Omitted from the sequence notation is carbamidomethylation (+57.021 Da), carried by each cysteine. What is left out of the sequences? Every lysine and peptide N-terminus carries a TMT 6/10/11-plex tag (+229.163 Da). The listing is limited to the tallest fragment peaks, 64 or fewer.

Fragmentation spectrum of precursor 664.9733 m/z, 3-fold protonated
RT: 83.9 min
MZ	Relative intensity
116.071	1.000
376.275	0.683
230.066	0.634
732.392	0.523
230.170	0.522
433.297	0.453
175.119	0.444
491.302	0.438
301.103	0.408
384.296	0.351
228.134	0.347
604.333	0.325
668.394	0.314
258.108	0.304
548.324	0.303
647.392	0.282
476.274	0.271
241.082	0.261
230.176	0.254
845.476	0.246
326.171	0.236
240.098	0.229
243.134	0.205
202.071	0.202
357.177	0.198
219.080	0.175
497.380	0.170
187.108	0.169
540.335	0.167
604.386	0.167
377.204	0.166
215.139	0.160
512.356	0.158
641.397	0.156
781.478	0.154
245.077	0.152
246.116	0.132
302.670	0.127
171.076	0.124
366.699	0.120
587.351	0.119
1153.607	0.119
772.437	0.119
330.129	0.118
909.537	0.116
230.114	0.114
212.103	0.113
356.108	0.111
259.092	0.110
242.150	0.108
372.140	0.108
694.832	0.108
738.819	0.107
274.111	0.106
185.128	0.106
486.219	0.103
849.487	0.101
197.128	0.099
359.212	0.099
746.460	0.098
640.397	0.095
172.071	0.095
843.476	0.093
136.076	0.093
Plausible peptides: {"M(ox)VQQLQEDVDMEDAP": "confident, 99%"}
Modifications: oxidation on M1; Share of listed intensity explained: 29%; Bonds covered: 7 of 14; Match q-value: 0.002; Neutral mass: 1991.898 Da; Order not fixed by the main ion series: Q6-D13
What each peak is:
- y1, 116.071
- y2, 187.108
- tag ion, 230.170
- b1, 377.204
- b2, 476.274
- b3-CH4SO, 540.335
- b3, 604.333
- b4-CH4SO, 668.394
- b4, 732.392
- b5-CH4SO, 781.478
- b5, 845.476
- b6-CH4SO, 909.537
- b8-CH4SO, 1153.607

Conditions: The sample was prepared from Homo sapiens. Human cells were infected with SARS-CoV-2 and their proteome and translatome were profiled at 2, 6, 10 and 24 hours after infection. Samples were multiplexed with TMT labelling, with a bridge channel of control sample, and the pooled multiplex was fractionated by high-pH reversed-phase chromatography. Methanol/chloroform precipitation, urea lysis, LysC/trypsin digestion, C18 SepPak desalting, TMT labelling, pooling, high-pH reversed-phase fractionation (8 fractions); Q Exactive HF. Sample details: run type: fraction series; material: cells; fraction: 1. The proteins underwent trypsin digestion. Instrument: Q Exactive HF (fragmentation by HCD).